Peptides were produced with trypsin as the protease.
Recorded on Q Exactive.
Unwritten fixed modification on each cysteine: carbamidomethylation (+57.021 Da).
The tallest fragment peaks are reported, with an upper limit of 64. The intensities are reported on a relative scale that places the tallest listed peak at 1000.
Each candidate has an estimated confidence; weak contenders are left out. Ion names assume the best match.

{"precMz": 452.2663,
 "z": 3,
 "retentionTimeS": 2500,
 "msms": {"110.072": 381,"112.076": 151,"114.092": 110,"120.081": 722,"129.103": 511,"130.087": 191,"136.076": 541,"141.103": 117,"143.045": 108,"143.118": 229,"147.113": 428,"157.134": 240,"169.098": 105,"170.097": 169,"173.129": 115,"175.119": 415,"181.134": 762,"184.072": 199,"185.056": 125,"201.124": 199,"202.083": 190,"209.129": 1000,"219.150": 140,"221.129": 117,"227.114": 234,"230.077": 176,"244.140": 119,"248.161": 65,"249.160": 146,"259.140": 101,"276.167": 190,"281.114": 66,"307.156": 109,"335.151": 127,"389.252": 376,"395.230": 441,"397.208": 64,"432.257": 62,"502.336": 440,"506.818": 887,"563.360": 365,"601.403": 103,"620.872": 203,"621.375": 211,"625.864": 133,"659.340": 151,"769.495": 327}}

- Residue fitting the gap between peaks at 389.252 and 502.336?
  With a residue mass of 113.084, leucine or isoleucine (L/I) matches the gap of 113.084.

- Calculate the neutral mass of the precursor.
  A neutral mass of 1353.777 Da follows from (m/z − 1.00728) × 3.

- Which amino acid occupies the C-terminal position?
  Arginine [R].

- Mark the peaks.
  506.818 y9 2+ | 502.336 y4 | 175.119 y1 | 389.252 y3 | 563.360 y10 2+ | 769.495 y7 | 621.375 y11 2+ M+1 | 620.872 y11 2+ | 202.083 a2 | 276.167 y2 | 230.077 b2 | 601.403 y5 | 259.140 y2-NH3

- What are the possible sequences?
  NDISRPAVLLTR, secure

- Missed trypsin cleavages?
  Missed sites: 0.